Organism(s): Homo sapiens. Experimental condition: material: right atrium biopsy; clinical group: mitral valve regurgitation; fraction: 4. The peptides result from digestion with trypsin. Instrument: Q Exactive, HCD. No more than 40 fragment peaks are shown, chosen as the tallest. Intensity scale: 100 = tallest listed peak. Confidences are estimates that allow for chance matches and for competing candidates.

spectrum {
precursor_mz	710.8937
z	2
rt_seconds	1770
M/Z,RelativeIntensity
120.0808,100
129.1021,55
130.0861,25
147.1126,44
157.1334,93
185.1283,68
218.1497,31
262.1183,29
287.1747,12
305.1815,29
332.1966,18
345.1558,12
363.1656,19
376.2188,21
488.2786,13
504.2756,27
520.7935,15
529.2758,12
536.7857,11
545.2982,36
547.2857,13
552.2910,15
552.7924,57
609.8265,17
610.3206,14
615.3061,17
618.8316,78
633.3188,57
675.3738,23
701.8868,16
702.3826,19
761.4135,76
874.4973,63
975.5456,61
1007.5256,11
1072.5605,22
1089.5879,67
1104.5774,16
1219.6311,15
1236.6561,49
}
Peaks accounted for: [(147.1126, "y1"), (218.1497, "y2"), (305.1815, "y3"), (376.2188, "y4"), (504.2756, "y5"), (633.3188, "y6"), (761.4135, "y7"), (874.4973, "y8"), (975.5456, "y9"), (488.2786, "y9 2+"), (1089.5879, "y10"), (545.2982, "y10 2+"), (1236.6561, "y11"), (618.8316, "y11 2+"), (675.3738, "y12 2+"), (185.1283, "b2"), (332.1966, "b3"), (547.2857, "b5"), (129.1021, "y1-H2O"), (130.0861, "y1-NH3"), (287.1747, "y3-H2O"), (615.3061, "y6-H2O"), (1072.5605, "y10-NH3"), (536.7857, "y10-NH3 2+"), (1219.6311, "y11-NH3"), (609.8265, "y11-H2O 2+"), (610.3206, "y11-NH3 2+"), (529.2758, "b5-H2O"), (157.1334, "a2"), (701.8868, "precursor-H2O 2+"), (702.3826, "precursor-NH3 2+"), (262.1183, "internal-FN"), (345.1558, "internal-FNT-H2O"), (363.1656, "internal-FNT"), (120.0808, "F immonium")]
Peptide: ALFNTLKEQASAK, firm
Mods: none
Error: +0.5 ppm
Explained intensity: 92%
Cleavages seen: 12 of 12
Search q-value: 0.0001
Residues whose order the peaks leave open: none